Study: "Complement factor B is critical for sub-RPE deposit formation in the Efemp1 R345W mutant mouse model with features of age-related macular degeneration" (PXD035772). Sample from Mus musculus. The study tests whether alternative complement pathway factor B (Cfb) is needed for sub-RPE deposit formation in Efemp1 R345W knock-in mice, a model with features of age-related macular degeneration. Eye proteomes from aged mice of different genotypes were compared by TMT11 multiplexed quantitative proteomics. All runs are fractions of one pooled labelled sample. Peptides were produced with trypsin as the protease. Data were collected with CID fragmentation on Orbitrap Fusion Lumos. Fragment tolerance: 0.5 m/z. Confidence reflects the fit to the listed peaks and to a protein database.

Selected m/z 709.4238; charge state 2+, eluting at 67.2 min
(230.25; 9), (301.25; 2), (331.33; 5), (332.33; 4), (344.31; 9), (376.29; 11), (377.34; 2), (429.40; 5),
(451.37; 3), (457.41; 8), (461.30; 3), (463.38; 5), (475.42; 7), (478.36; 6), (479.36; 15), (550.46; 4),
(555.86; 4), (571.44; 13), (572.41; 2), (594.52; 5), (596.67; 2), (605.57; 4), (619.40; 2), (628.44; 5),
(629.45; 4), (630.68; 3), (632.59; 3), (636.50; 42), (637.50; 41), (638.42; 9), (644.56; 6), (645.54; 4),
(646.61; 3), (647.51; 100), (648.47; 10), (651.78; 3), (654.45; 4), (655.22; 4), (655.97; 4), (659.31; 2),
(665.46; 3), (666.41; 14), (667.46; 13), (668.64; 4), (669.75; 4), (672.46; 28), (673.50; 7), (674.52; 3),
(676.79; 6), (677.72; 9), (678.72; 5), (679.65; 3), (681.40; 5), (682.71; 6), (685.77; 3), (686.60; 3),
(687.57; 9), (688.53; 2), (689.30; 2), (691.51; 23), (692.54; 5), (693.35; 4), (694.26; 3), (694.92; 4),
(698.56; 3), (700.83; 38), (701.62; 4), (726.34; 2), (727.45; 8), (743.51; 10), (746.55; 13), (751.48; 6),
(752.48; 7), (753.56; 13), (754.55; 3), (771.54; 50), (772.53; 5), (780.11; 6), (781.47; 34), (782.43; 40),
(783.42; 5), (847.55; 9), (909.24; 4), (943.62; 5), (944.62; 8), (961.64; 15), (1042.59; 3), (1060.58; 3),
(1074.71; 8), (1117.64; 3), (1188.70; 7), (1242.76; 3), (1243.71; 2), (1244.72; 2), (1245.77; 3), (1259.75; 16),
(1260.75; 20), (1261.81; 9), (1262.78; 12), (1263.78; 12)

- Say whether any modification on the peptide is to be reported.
  Yes, this peptide carries a TMT 6/10/11-plex tag on the N-terminus and a TMT 6/10/11-plex tag on K9.

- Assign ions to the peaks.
  344.31: b1; 376.29: y1; 377.34: y1 isotope; 429.40: a2; 457.41: b2; 463.38: y2; 550.46: y3; 571.44: b3; 572.41: b3 isotope; 647.51: y4; 648.47: y4 isotope; 654.45: b4-H2O; 672.46: b4; 673.50: b4 isotope; 700.83: prec-H2O 2+; 743.51: a5; 746.55: y5; 753.56: b5-H2O; 771.54: b5; 772.53: b5 isotope; 847.55: y6; 943.62: y7-H2O; 944.62: y7-NH3; 961.64: y7; 1042.59: b8; 1074.71: y8

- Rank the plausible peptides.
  {"(+229.16)-NLNTVPSSK(+229.16)": 0.99}

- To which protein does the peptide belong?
  VWFA and cache domain-containing protein 1 (Cachd1, Q6PDJ1), residues 632 to 640.

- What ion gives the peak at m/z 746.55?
  m/z 746.55 represents y5, namely the last 5 residues (VPSSK), charge 1+.

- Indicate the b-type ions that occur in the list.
  b1, b2, b3, b4, b5 and b8.

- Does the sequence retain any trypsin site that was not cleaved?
  None.